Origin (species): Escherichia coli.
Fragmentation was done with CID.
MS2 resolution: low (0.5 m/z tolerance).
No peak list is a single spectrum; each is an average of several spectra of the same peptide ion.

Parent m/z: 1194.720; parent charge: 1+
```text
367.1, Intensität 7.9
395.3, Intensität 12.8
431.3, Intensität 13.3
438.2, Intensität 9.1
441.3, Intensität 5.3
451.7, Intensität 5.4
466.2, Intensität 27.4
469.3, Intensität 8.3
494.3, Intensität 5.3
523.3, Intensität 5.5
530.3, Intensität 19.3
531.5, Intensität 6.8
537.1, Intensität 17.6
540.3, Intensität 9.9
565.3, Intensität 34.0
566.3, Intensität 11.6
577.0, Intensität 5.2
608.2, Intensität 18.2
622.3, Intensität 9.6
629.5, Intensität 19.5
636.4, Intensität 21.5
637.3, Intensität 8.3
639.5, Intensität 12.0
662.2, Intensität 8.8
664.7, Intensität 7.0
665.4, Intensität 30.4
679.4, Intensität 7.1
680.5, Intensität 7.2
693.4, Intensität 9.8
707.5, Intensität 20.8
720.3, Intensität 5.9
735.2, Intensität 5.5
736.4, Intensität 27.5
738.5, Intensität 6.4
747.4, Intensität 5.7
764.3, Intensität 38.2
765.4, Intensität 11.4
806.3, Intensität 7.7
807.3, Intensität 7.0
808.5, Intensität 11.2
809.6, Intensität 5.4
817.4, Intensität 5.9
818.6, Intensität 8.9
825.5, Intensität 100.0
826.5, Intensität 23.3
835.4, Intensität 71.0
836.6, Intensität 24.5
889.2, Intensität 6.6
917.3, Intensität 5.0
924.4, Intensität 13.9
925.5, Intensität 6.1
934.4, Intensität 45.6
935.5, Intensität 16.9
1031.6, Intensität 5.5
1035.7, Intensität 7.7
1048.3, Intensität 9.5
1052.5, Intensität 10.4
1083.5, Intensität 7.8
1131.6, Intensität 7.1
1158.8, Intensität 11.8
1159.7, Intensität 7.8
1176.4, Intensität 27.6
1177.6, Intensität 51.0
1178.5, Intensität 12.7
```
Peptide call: AAQVPVVVAVNK - high
Monoisotopic mass: 1193.7132 Da
Intensity explained: 54%
Bond coverage: 8 of 11
Annotated peaks:
```text
367.1, Intensität 7.9 = unknown
395.3, Intensität 12.8 = unknown
431.3, Intensität 13.3 = y4
438.2, Intensität 9.1 = unknown
441.3, Intensität 5.3 = unknown
451.7, Intensität 5.4 = unknown
466.2, Intensität 27.4 = unknown
469.3, Intensität 8.3 = unknown
494.3, Intensität 5.3 = unknown
523.3, Intensität 5.5 = unknown
530.3, Intensität 19.3 = y5
531.5, Intensität 6.8 = unknown
537.1, Intensität 17.6 = unknown
540.3, Intensität 9.9 = unknown
565.3, Intensität 34.0 = unknown
566.3, Intensität 11.6 = unknown
577.0, Intensität 5.2 = unknown
608.2, Intensität 18.2 = unknown
622.3, Intensität 9.6 = unknown
629.5, Intensität 19.5 = y6
636.4, Intensität 21.5 = unknown
637.3, Intensität 8.3 = unknown
639.5, Intensität 12.0 = unknown
662.2, Intensität 8.8 = unknown
664.7, Intensität 7.0 = unknown
665.4, Intensität 30.4 = b7
679.4, Intensität 7.1 = unknown
680.5, Intensität 7.2 = unknown
693.4, Intensität 9.8 = unknown
707.5, Intensität 20.8 = unknown
720.3, Intensität 5.9 = unknown
735.2, Intensität 5.5 = unknown
736.4, Intensität 27.5 = a8
738.5, Intensität 6.4 = unknown
747.4, Intensität 5.7 = unknown
764.3, Intensität 38.2 = b8
765.4, Intensität 11.4 = b8 iso1
806.3, Intensität 7.7 = unknown
807.3, Intensität 7.0 = unknown
808.5, Intensität 11.2 = y8-NH3
809.6, Intensität 5.4 = y8-NH3 iso1
817.4, Intensität 5.9 = unknown
818.6, Intensität 8.9 = unknown
825.5, Intensität 100.0 = y8
826.5, Intensität 23.3 = y8 iso1
835.4, Intensität 71.0 = b9
836.6, Intensität 24.5 = b9 iso1
889.2, Intensität 6.6 = unknown
917.3, Intensität 5.0 = unknown
924.4, Intensität 13.9 = y9
925.5, Intensität 6.1 = y9 iso1
934.4, Intensität 45.6 = b10
935.5, Intensität 16.9 = b10 iso1
1031.6, Intensität 5.5 = unknown
1035.7, Intensität 7.7 = unknown
1048.3, Intensität 9.5 = unknown
1052.5, Intensität 10.4 = y10
1083.5, Intensität 7.8 = unknown
1131.6, Intensität 7.1 = unknown
1158.8, Intensität 11.8 = unknown
1159.7, Intensität 7.8 = unknown
1176.4, Intensität 27.6 = unknown
1177.6, Intensität 51.0 = p-NH3
1178.5, Intensität 12.7 = unknown
```